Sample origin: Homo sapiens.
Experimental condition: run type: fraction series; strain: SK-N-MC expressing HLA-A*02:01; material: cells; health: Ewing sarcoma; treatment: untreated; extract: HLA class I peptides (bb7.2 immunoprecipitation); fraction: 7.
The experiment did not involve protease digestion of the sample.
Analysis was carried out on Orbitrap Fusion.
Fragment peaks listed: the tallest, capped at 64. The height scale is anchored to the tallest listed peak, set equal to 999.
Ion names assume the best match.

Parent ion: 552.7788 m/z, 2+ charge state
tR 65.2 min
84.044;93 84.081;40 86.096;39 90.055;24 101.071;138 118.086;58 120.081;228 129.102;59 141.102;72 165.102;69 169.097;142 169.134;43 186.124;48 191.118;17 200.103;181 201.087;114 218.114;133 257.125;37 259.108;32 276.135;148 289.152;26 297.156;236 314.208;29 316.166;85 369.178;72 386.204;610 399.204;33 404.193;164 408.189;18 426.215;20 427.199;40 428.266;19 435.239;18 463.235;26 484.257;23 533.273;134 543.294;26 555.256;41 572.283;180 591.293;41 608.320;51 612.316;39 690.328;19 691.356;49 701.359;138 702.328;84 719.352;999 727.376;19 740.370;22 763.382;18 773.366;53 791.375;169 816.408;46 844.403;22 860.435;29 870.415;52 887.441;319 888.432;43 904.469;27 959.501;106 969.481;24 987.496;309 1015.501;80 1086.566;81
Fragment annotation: 90.055 = y(1), 218.114 = y(2), 289.152 = y(3), 386.204 = y(4), 533.273 = y(5), 701.359 = y(7), 276.135 = b(2), 404.193 = b(3), 572.283 = b(5), 719.352 = b(6), 816.408 = b(7), 887.441 = b(8), 1015.501 = b(9), 200.103 = y(2)-H2O, 201.087 = y(2)-NH3, 369.178 = y(4)-NH3, 259.108 = b(2)-NH3, 555.256 = b(5)-NH3, 702.328 = b(6)-NH3, 870.415 = b(8)-NH3, 691.356 = a(6), 141.102 = internal PA-CO, 169.097 = internal PA, 257.125 = internal QQ, 297.156 = internal QPA, 316.166 = internal PAF, 484.257 = internal PAFPA, 612.316 = internal PAFPAQ, 84.044 = Q-NH3 immonium, 101.071 = Q immonium, 120.081 = F immonium
Likeliest peptide: FQQPAFPAQA (prob. 0.99)
Formula: C52H73N13O14
Calculated mass: 1103.5400 Da
Precursor mass error: +2.8 ppm
From protein: Arf-GAP domain and FG repeat-containing protein 1 (AGFG1, P52594)
Location: 490-499
Probably co-isolated: KIWDM[Oxidation]TPVV, 2+, precursor 552.79. Ions: 118.086 = y(1), 314.208 = y(3), 428.266 = b(3), 543.294 = b(4), 690.328 = b(5), 791.375 = b(6), 888.432 = b(7), 987.496 = b(8)